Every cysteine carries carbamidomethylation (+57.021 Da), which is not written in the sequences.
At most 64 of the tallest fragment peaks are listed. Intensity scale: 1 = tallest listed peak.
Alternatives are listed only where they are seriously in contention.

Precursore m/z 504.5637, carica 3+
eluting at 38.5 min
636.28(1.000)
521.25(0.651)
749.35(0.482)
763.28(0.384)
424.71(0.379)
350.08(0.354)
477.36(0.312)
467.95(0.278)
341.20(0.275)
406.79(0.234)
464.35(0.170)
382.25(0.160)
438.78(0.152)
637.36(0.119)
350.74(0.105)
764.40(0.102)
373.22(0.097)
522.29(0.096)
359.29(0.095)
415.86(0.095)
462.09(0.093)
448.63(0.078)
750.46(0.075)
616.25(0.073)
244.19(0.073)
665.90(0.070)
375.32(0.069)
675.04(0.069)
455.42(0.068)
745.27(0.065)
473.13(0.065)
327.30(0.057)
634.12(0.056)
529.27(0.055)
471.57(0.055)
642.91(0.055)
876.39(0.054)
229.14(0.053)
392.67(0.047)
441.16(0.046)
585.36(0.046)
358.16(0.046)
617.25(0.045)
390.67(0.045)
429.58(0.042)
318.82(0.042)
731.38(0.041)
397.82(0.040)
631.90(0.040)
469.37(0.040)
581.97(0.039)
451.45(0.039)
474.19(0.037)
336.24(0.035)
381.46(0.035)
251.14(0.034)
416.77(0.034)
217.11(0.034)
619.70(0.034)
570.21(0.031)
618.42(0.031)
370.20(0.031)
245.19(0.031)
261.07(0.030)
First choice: YS[Formyl]HISM[Oxidation]LDYNPK
ID confidence: medium
Alternative assignments: [Formyl]-YSHISM[Oxidation]LDYNPK [very low]; YSHIS[Formyl]M[Oxidation]LDYNPK [very low]
The site of the modification is ambiguous.
Neutral mass: 1510.669 Da
Ion assignments, assuming the first:
* 244.19 = y2
* 358.16 = y3
* 521.25 = y4
* 636.28 = y5
* 749.35 = y6
* 375.32 = y6^2
* 529.27 = b4
* 616.25 = b5
* 763.28 = b6
* 382.25 = b6^2
* 876.39 = b7
* 438.78 = b7^2
* 341.20 = y3-NH3
* 745.27 = b6-H2O
* 373.22 = b6-H2O^2
* 251.14 = a2
* 522.29 = y4 isotope
* 637.36 = y5 isotope
* 750.46 = y6 isotope
* 764.40 = b6 isotope

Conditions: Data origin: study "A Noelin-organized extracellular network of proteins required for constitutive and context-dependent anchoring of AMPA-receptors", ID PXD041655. The study covers Mus musculus and Rattus norvegicus. Conditions of this sample: method: Orbitrap Elite, nanoLC-MS/MS, CID top-10, positive; genotype: wild type; treatment: affinity purification with anti-His-tag antibody. The digestion used trypsin. The fragmentation method was CID. Fragment tolerance: 0.5 m/z.